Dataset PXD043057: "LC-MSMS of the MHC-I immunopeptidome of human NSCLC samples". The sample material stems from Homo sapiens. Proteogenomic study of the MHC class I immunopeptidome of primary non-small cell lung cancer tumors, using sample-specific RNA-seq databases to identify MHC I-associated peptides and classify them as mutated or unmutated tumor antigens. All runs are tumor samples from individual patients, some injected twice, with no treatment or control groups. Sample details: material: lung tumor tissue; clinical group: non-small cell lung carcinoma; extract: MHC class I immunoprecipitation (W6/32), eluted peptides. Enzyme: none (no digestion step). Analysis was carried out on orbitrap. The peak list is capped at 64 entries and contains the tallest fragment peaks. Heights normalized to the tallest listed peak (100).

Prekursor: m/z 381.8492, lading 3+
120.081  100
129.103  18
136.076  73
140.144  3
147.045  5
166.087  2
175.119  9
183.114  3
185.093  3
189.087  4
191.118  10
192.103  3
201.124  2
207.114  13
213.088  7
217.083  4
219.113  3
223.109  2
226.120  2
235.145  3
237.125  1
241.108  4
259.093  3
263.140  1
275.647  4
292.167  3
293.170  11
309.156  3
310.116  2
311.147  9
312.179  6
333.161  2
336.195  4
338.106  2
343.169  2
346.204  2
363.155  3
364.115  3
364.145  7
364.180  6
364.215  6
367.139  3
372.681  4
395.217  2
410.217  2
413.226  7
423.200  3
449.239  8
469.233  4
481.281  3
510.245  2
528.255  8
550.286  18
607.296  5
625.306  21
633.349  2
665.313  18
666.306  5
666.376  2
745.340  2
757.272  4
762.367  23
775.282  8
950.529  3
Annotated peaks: 120.081 is immonium F; 136.076 is immonium Y; 185.093 is internal-PD-CO; 189.087 is internal-DT-CO; 191.118 is a2; 213.088 is internal-PD; 217.083 is internal-DT; 219.113 is b2; 275.647 is y4(2+); 312.179 is y2; 333.161 is y5(2+); 372.681 is y6-H2O(2+); 395.217 is internal-THR; 449.239 is y3; 510.245 is internal-DTHR; 550.286 is y4; 607.296 is internal-PDTHR; 665.313 is y5; 745.340 is y6-NH3; 762.367 is y6
Proposed peptides:
  FAYPDTHRH (prob. 99%)
PTMs: none; Calculated mass: 1142.5257 Da; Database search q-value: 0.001; Measured neutral mass: 1142.526 Da